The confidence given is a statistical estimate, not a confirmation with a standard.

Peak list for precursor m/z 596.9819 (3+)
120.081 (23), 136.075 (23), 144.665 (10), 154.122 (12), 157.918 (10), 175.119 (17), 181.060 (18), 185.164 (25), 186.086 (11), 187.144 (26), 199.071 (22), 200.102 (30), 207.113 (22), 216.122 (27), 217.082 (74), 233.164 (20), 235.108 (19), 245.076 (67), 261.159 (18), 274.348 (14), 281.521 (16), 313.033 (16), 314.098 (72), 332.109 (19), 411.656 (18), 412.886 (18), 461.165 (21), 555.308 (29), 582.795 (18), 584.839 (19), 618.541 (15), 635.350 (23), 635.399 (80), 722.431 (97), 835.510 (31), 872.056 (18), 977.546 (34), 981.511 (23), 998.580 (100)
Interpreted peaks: {"175.119": "y1 +R", "635.399": "y5", "722.431": "y6 +S", "835.510": "y7 +L", "998.580": "y8 +Y", "245.076": "b2 +DE", "332.109": "b3 +S", "555.308": "y9-NH3++", "314.098": "b3-H2O", "461.165": "b4-H2O", "217.082": "a2", "200.102": "AQ internal", "207.113": "SF-CO internal", "233.164": "FI-CO internal", "235.108": "SF internal", "261.159": "FI internal", "120.081": "imm. F", "136.075": "imm. Y"}
Proposed peptides:
1) DESFIAQYLSPHLIR, 99%
Molecular formula: C82H125N21O24; Precursor mass error: +1.8 ppm; Explained intensity: 66%; Backbone bonds with an ion: 7 of 14; Observed mass: 1787.924 Da

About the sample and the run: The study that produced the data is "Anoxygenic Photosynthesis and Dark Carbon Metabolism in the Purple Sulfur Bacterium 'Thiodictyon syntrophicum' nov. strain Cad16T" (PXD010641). Sampled organism(s): Candidatus Thiodictyon syntrophicum str. Cad16. Sample details: strain: Cad16T; genome: GCA_002813775.1; material: cells from in situ dialysis bag culture; medium: autotrophic Pfennig's medium II; setting: Lake Cadagno chemocline, in situ. The protease used was trypsin. Instrument: Q Exactive (fragmentation by HCD).